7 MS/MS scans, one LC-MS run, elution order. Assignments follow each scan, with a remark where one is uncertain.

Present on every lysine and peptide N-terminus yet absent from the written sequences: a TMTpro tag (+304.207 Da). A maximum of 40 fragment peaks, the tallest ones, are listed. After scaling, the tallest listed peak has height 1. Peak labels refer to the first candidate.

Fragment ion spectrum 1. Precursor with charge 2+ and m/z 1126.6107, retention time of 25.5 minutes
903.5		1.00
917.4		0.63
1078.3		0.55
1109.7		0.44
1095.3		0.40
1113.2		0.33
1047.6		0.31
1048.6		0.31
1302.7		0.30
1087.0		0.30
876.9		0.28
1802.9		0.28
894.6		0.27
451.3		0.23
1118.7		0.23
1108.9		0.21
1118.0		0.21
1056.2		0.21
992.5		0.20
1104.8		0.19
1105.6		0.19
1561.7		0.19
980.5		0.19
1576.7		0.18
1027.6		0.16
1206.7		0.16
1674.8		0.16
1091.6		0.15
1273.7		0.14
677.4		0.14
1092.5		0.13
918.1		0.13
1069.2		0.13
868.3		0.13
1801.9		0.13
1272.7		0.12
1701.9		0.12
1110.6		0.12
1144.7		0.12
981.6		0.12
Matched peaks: 451.3 -> y1+, 894.6 -> b6+ or y5+, 1091.6 -> b8-NH3+, 1092.5 -> b8-NH3+ M+1, 1108.9 -> b8+, 1144.7 -> y7+, 1801.9 -> b14+
What it could be:
1. MATQASTLYSNN[Deamidated]ITK - unlikely
2. MATQASTLYSN[Deamidated]NITK - unlikely
Too few site-determining ions to place the modification firmly.

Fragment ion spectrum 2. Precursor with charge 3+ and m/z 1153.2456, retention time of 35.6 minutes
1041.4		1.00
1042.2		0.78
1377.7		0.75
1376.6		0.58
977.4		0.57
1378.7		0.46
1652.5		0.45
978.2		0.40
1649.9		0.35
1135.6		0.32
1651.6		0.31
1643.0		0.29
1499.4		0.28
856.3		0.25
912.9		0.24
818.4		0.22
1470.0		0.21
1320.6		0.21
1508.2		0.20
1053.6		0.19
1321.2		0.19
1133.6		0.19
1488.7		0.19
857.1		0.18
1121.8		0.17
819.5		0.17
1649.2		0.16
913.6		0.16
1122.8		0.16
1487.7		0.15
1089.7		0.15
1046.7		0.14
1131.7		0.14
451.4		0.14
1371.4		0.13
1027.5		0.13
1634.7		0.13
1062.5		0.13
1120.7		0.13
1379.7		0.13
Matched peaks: 818.4 -> y8+, 856.3 -> b10++, 912.9 -> b11++, 977.4 -> b12++, 1041.4 -> b13++, 1062.5 -> y10+, 1089.7 -> b14++, 1121.8 -> a5+, 1131.7 -> b5-H2O+, 1133.6 -> y11+, 1320.6 -> b18++, 1371.4 -> y22++ or b19++, 1377.7 -> y13+, 1378.7 -> y13+ M+1, 1487.7 -> y14-H2O+, 1488.7 -> y14-NH3+, 1508.2 -> b22++, 1634.7 -> y15+
What it could be:
1. SEPVKEESSELEQPFAQ[Deamidated]DTSSVGPDR - likely

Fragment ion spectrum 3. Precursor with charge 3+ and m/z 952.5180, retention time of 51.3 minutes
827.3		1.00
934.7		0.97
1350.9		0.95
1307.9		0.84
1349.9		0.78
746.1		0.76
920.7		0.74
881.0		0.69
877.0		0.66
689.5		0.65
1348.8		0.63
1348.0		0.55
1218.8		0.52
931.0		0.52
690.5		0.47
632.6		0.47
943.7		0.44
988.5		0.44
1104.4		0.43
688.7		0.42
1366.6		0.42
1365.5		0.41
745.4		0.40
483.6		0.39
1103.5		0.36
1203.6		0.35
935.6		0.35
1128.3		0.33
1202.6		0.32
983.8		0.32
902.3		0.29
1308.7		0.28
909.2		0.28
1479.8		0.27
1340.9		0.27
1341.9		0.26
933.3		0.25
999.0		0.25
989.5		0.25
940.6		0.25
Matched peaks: 483.6 -> b3++, 689.5 -> b7++, 746.1 -> b8++, 877.0 -> b10++, 934.7 -> b11++, 988.5 -> y9+, 989.5 -> y9+ M+1, 999.0 -> b12++, 1103.5 -> y10+, 1128.3 -> b15++, 1202.6 -> y11+, 1218.8 -> y19++, 1340.9 -> b19++, 1365.5 -> y12+, 1366.6 -> y12+ M+1
What it could be:
1. DLKPSN[Deamidated]ILYVDESGNPESIR - likely

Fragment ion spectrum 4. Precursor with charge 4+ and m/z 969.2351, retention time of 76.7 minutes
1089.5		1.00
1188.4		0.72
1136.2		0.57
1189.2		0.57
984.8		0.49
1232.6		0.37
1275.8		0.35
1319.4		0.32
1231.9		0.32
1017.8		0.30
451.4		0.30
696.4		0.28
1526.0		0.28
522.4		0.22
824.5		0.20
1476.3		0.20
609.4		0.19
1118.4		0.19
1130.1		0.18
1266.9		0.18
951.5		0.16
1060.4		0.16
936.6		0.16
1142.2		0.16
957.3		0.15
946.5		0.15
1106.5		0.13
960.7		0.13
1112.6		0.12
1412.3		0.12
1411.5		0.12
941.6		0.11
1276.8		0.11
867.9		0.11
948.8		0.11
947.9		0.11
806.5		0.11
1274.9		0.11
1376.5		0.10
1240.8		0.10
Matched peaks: 451.4 -> y1+, 522.4 -> y2+, 609.4 -> y3+, 696.4 -> y4+, 806.5 -> y5-H2O+, 824.5 -> y5+, 936.6 -> y23+++, 941.6 -> b13++, 1118.4 -> y18++, 1130.1 -> b16-H2O++, 1188.4 -> b17++, 1231.9 -> b18++, 1275.8 -> b19++, 1319.4 -> b20++, 1476.3 -> b23++, 1526.0 -> b24++
What it could be:
1. DIENQYETQITQ[Deamidated]IEHEVSSSGQEVQSSAK - unlikely
2. DIEN[Deamidated]QYETQITQIEHEVSSSGQEVQSSAK - unlikely
3. DIENQYETQ[Deamidated]ITQIEHEVSSSGQEVQSSAK - unlikely
4. DIENQ[Deamidated]YETQITQIEHEVSSSGQEVQSSAK - unlikely
Too few site-determining ions to place the modification firmly.

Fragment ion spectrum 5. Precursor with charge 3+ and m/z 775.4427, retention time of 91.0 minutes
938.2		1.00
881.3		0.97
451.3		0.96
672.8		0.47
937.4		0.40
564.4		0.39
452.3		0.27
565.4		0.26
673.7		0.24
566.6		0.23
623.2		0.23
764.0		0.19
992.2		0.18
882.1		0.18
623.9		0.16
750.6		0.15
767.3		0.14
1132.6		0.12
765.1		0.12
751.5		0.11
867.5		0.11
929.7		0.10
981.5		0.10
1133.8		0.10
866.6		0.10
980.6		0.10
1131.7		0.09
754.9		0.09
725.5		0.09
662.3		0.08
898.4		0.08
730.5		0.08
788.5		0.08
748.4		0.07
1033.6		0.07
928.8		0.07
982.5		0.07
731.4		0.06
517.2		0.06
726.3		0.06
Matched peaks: 451.3 -> y1+, 452.3 -> y1+ M+1, 517.2 -> b7++, 564.4 -> y2+, 672.8 -> b10++, 730.5 -> b11++, 750.6 -> y3+, 767.3 -> y10++, 881.3 -> b13++, 928.8 -> b14-H2O++, 937.4 -> b14++, 980.6 -> y5+, 1033.6 -> b7+, 1132.6 -> b8+, 1133.8 -> b8+ M+1
What it could be:
1. VQSDGQ[Deamidated]IVLVDDWIK - possible
2. VQ[Deamidated]SDGQIVLVDDWIK - possible
Too few site-determining ions to place the modification firmly.
Protein match: ATP-dependent RNA helicase A (DHX9, Q08211)

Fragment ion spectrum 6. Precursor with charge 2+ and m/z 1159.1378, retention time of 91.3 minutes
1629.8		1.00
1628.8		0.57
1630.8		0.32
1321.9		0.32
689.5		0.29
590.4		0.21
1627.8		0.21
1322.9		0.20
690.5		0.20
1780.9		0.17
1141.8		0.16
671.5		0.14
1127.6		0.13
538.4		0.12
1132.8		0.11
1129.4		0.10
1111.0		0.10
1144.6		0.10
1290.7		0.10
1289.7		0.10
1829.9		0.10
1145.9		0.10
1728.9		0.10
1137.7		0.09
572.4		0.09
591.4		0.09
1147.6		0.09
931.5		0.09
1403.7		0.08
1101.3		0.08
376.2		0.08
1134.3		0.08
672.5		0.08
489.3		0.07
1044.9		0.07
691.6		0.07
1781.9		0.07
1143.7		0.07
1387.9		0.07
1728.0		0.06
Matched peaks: 376.2 -> b1+, 489.3 -> b2+, 538.4 -> y2+, 572.4 -> b3-H2O+, 590.4 -> b3+, 591.4 -> b3+ M+1, 671.5 -> b4-H2O+, 689.5 -> b4+, 931.5 -> y5+, 1289.7 -> y8+, 1290.7 -> y8+ M+1, 1628.8 -> y11+, 1728.0 -> y12+
What it could be:
1. ALTVPELTQQ[Deamidated]MFDSK - possible
2. ALTVPELTQ[Deamidated]QMFDSK - unlikely
3. ALTVPELTQQMFDSK as its M+1 isotope - unlikely

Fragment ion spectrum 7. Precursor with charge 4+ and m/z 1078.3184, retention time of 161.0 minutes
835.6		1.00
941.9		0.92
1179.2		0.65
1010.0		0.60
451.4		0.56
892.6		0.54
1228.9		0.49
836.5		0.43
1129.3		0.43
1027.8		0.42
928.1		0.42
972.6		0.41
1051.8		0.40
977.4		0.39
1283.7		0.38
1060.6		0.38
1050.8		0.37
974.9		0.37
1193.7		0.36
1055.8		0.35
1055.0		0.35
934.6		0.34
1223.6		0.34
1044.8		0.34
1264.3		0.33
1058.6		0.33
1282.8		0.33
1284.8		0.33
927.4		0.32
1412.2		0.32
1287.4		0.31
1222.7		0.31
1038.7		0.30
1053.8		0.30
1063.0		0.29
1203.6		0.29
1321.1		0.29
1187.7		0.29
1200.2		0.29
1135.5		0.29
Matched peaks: 451.4 -> y1+, 1055.0 -> y17++, 1135.5 -> y8+, 1179.2 -> y19++, 1222.7 -> y9+, 1228.9 -> y20++, 1264.3 -> y21++, 1321.1 -> y22++
What it could be:
1. AAIQTFQNTYQVLAVTFNDTSDQIISGGIDNDIK as its M+1 isotope - possible

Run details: The origin of the sample is Homo sapiens. HEK293T cells were subjected to Torin1 treatment or withdrawal of single amino acids, and newly synthesized proteins were labelled with azidohomoalanine, enriched on streptavidin and quantified by TMTpro 16plex. Trypsin digestion with RapiGest, TMTpro 16plex labelling, C18 SPE, Accucore150 column 180 min gradient, Orbitrap Fusion Lumos, MS3 TMT with real-time search. The proteins were cleaved with trypsin. Acquisition: CID on Orbitrap Fusion Lumos. Fragments were measured at unit resolution, so match them within 0.5 m/z.